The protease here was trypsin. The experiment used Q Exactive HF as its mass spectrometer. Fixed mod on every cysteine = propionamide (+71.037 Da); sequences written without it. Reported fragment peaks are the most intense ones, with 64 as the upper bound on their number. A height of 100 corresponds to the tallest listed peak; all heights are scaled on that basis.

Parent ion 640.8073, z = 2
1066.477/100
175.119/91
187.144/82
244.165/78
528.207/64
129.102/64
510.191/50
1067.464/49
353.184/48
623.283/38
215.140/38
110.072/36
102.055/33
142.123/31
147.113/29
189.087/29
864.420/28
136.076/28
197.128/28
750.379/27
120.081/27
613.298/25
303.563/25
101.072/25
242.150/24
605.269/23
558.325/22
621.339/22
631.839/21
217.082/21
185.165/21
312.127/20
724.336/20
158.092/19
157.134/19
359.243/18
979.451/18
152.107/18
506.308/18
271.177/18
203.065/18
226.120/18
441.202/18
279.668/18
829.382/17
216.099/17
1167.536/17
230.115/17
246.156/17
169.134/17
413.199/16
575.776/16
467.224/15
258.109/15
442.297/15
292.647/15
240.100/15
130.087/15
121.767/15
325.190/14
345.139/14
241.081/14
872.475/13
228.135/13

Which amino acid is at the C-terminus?
Arginine [R].

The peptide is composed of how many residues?
Residue count: 11.

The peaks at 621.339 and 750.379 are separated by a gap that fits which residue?
Between the peaks lies a gap of 129.040, matching glutamate (E), for which the residue mass is 129.043.

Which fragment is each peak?
y1 +R 175.119 | y2 +A 246.156 | y3 +L 359.243 | y4 +F 506.308 | y5 +D 621.339 | y6 +E 750.379 | y7 +N 864.420 | y8 +D 979.451 | y9 +S 1066.477 | y10 +T 1167.536 | b2 +LT 215.140 | y1-NH3 158.092 | b2-H2O 197.128 | a2 187.144 | E immonium 102.055 | F immonium 120.081

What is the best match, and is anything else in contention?
LTSDNEDFLAR, 0.99

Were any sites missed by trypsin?
Zero.

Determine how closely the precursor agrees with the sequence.
Compared with the calculated m/z (640.8095), the error amounts to -3.4 ppm.